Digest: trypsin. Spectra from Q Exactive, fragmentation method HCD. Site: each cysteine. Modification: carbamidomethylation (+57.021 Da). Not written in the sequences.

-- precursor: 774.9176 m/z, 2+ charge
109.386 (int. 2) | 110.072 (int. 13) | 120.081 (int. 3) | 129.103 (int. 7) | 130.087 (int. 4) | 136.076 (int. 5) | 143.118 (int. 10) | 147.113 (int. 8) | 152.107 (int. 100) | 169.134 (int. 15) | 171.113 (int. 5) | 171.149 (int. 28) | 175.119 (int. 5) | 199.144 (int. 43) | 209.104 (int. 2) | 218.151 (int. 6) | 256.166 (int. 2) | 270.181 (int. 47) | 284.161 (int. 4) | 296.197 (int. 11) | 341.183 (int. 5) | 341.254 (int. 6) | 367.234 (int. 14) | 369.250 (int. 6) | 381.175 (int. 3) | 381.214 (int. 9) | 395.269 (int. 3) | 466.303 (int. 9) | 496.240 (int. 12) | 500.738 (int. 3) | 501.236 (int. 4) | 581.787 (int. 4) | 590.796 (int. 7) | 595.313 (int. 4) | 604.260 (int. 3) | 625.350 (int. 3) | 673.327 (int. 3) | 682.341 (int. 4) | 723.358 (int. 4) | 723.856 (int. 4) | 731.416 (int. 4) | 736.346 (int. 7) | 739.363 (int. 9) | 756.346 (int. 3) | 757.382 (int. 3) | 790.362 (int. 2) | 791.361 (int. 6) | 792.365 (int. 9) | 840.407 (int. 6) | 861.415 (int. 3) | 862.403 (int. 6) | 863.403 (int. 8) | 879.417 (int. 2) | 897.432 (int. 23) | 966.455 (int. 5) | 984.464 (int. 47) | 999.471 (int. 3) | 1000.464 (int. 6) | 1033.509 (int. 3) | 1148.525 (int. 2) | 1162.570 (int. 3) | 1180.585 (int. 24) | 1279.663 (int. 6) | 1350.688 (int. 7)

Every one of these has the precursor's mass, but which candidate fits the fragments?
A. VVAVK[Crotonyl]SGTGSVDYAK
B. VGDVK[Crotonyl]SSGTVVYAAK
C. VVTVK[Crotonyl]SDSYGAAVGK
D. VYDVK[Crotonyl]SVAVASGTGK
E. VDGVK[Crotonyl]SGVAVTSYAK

The answer is A.

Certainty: 99%
Explained peaks: 147.11 y1, 218.15 y2, 381.21 y3, 496.24 y4, 595.31 y5, 682.34 y6, 739.36 y7, 840.41 y8, 897.43 y9, 984.46 y10, 1180.59 y11, 590.80 y11++, 1279.66 y12, 1350.69 y13, 199.14 b2, 270.18 b3, 369.25 b4, 129.10 y1-H2O, 130.09 y1-NH3, 879.42 y9-H2O, 966.46 y10-H2O, 1162.57 y11-H2O, 581.79 y11-H2O++, 171.15 a2, 341.25 a4, 143.12 int VA-CO, 171.11 int VA, 256.17 int K[Crotonyl]S-CO, 284.16 int K[Crotonyl]S, 296.20 int VK[Crotonyl], 341.18 int K[Crotonyl]SG, 367.23 int AVK[Crotonyl], 466.30 int VAVK[Crotonyl], 136.08 imm(Y)